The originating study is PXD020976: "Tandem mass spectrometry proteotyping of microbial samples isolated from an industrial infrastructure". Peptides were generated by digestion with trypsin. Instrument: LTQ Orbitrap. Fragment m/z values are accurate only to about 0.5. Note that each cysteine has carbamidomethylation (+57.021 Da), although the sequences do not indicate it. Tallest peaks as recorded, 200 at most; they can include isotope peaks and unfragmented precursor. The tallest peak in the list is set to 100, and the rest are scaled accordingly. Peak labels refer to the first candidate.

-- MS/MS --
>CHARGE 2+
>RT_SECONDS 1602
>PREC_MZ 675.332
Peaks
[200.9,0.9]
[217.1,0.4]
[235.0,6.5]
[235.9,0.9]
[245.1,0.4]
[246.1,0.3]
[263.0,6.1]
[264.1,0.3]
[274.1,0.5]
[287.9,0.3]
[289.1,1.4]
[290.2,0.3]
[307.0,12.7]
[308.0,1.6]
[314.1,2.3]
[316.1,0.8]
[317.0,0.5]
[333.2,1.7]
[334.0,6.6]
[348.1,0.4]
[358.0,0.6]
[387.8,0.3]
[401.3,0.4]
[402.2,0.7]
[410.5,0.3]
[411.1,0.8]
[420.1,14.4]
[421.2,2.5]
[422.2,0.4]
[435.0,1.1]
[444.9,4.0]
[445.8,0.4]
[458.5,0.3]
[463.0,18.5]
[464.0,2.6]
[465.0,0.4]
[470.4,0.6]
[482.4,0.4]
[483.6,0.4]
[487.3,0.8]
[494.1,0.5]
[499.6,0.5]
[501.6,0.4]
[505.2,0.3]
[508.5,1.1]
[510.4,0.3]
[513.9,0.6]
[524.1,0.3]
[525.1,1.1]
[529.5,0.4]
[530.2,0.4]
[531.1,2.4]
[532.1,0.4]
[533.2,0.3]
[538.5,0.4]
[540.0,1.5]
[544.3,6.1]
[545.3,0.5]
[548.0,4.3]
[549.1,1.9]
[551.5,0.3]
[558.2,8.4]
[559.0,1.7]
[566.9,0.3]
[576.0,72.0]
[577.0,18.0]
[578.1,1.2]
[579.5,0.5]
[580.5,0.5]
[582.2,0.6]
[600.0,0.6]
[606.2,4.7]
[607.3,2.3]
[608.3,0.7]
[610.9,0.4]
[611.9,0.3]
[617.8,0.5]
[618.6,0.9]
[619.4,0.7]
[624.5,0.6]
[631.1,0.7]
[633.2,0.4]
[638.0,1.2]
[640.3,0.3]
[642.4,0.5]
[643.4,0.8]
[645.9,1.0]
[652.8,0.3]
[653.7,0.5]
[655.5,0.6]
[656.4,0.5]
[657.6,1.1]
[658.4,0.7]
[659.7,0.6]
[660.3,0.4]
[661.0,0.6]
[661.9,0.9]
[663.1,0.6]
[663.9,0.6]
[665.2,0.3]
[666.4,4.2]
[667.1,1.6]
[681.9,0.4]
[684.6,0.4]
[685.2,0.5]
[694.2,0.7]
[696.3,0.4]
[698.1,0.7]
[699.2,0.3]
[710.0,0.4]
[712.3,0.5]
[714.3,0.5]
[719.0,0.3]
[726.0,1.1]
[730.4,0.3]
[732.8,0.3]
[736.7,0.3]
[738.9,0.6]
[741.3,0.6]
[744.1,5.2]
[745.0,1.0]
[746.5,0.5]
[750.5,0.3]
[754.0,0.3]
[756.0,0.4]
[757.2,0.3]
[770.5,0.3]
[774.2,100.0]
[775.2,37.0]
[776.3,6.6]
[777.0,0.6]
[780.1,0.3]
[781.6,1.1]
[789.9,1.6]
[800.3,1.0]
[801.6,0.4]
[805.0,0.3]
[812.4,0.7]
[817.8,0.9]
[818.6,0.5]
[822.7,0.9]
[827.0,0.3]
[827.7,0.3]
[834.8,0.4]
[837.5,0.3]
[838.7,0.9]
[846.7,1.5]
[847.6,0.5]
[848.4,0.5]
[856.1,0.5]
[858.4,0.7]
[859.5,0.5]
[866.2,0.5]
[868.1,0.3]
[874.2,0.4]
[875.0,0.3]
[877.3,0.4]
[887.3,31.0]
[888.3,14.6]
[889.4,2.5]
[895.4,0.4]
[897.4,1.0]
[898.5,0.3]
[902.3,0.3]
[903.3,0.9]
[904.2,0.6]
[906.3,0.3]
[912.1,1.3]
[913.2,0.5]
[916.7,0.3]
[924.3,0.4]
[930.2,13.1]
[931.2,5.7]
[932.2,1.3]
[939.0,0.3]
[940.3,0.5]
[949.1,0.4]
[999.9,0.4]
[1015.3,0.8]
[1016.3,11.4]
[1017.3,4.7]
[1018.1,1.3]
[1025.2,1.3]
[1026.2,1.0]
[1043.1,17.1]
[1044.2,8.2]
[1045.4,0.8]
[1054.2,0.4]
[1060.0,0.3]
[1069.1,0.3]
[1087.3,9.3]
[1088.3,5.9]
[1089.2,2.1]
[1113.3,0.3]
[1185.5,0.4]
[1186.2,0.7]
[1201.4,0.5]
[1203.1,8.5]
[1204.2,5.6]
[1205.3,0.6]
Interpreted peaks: 307.0 (y2); 420.1 (y3); 606.2 (y4); 774.2 (y6); 887.3 (y7); 1016.3 (y8); 1087.3 (y9); 544.3 (y9²⁺); 263.0 (b2); 334.0 (b3); 463.0 (b4); 576.0 (b5); 744.1 (b7); 930.2 (b8); 1043.1 (b9); 1203.1 (b10); 444.9 (b4-H2O); 558.2 (b5-H2O); 235.0 (a2); 548.0 (a5); 421.2 (y3 M+1); 445.8 (b4-H2O M+1); 464.0 (b4 M+1); 559.0 (b5-H2O M+1); 577.0 (b5 M+1); 607.3 (y4 M+1); 745.0 (b7 M+1); 775.2 (y6 M+1); 888.3 (y7 M+1); 931.2 (b8 M+1); 1017.3 (y8 M+1); 1044.2 (b9 M+1); 1088.3 (y9 M+1); 1204.2 (b10 M+1)
Candidate peptides:
* DFAELPAWICK, probability 99%
Modified residues: only the fixed ones; Elemental formula: C63H92N14O17S; Calculated mass: 1348.6486 Da; Matched intensity: 80%; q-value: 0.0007; Precursor neutral mass: 1348.649 Da